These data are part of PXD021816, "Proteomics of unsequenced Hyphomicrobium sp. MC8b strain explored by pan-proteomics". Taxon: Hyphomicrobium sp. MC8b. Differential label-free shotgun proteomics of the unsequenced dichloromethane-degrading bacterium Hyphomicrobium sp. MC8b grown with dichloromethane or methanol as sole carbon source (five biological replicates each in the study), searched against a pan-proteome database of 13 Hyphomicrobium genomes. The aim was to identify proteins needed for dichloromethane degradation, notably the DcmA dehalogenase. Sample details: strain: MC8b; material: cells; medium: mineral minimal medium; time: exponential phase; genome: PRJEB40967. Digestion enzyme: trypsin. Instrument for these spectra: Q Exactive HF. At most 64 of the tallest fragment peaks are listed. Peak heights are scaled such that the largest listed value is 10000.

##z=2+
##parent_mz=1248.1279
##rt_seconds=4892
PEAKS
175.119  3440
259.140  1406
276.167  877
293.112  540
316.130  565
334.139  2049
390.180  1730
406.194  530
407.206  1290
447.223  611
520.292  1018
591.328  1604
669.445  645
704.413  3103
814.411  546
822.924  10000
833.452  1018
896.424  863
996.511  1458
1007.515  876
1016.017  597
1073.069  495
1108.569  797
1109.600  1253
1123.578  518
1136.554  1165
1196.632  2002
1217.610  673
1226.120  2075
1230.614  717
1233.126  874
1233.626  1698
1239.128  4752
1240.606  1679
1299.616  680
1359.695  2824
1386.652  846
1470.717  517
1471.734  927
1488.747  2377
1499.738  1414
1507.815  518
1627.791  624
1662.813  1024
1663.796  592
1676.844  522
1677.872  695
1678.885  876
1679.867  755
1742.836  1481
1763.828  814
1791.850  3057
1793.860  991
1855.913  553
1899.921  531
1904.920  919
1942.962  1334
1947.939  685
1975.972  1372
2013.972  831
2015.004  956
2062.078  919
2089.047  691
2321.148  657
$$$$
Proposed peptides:
* YSTLASLDREYSLYEIAIMTR 0.99
Modified residues: none | Share of listed intensity explained: 77% | Bonds covered: 14 of 20 | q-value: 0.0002 | Source protein: Formylmethanofuran dehydrogenase, subunit A (SAMN04488557_3754, A0A1I7NVB7) | Precursor neutral mass: 2494.241 Da | Residues the ladder does not order: Y1-L4, A5-D8
Peak assignments:
  175.119 y1+
  276.167 y2+
  407.206 y3+
  520.292 y4+
  591.328 y5+
  704.413 y6+
  833.452 y7+
  996.511 y8+
  1109.600 y9+
  1196.632 y10+
  1359.695 y11+
  1488.747 y12+
  822.924 y13++
  1016.017 y17++
  1007.515 b9+
  1136.554 b10+
  1299.616 b11+
  1386.652 b12+
  1499.738 b13+
  1662.813 b14+
  1791.850 b15+
  896.424 b15++
  1904.920 b16+
  1975.972 b17+
  2089.047 b18+
  2321.148 b20+
  259.140 y2-NH3+
  390.180 y3-NH3+
  1470.717 y12-H2O+
  814.411 y13-NH3++
  1742.836 y14-NH3+
  1855.913 y15-NH3+
  1942.962 y16-NH3+
  2013.972 y17-NH3+
  334.139 b3-H2O+
  447.223 b4-H2O+
  1108.569 a10+
  1471.734 a13+
  1239.128 parent-H2O++
  293.112 int EY
  406.194 int LYE